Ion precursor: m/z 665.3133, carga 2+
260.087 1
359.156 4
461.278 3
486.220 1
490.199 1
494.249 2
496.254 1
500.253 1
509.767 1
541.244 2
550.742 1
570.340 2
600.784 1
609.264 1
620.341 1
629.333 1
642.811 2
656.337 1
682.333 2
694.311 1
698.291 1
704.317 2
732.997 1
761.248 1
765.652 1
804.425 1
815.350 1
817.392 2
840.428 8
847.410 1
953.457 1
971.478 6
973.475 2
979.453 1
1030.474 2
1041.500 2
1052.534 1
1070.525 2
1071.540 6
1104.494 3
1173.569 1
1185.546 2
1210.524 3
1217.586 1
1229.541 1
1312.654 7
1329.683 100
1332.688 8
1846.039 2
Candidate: [Carbamidomethyl]-SDVMYTDWKK
How sure: 35%
Close rivals: none found
Peak assignments: 260.087 b2, 359.156 b3, 461.278 y3, 490.199 b4, 840.428 y6, 953.457 y7-H2O, 971.478 y7, 1052.534 y8-H2O, 1070.525 y8, 1185.546 y9

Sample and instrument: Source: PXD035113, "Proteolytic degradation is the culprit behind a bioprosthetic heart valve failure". Derived from Homo sapiens. Proteins were cut into peptides with trypsin. The mass spectrometer was maXis.